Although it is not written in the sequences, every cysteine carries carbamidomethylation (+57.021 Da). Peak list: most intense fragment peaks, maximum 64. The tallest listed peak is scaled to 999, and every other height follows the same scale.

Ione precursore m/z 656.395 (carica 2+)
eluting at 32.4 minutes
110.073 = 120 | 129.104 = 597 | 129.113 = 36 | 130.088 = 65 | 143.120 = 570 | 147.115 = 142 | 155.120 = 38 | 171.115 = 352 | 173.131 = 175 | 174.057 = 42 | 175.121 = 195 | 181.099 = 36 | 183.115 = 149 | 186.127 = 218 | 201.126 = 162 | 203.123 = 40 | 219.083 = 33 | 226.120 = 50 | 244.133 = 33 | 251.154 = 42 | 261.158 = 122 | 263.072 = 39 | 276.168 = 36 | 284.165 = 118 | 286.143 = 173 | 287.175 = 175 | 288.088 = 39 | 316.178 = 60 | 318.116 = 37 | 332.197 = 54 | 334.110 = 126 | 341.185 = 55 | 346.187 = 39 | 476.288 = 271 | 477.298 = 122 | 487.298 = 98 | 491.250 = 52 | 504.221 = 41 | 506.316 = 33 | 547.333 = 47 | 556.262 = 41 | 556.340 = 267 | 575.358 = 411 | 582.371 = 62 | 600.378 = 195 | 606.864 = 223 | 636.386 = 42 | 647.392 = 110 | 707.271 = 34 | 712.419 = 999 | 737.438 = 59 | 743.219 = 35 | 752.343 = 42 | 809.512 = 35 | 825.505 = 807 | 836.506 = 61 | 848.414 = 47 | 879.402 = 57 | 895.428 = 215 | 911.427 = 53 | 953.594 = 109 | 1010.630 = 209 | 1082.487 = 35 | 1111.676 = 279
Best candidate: VTTGKLHVSLTR
Chance of being right: 0.99
Next best: none close
Mods: none
Bond coverage: 10 of 11
Interpreted peaks: 175.121 is y(1) +R; 276.168 is y(2) +T; 476.288 is y(4) +SL; 575.358 is y(5) +V; 712.419 is y(6) +H; 825.505 is y(7) +L; 953.594 is y(8) +K; 1010.630 is y(9) +G; 1111.676 is y(10) +T; 556.340 is y(10)(2+); 606.864 is y(11)(2+) +T; 201.126 is b(2) +VT; 487.298 is b(5) +TGK; 600.378 is b(6) +L; 737.438 is b(7) +H; 836.506 is b(8) +V; 547.333 is y(10)-18(2+); 183.115 is b(2)-18; 284.165 is b(3)-18; 341.185 is b(4)-18; 582.371 is b(6)-18; 173.131 is a(2); 647.392 is precursor-18(2+); 186.127 is internal GK; 251.154 is internal LH; 287.175 is internal TGK; 110.073 is immonium H

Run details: The sample material stems from Homo sapiens. The peptides come from proteins digested with trypsin. Fragmented using HCD.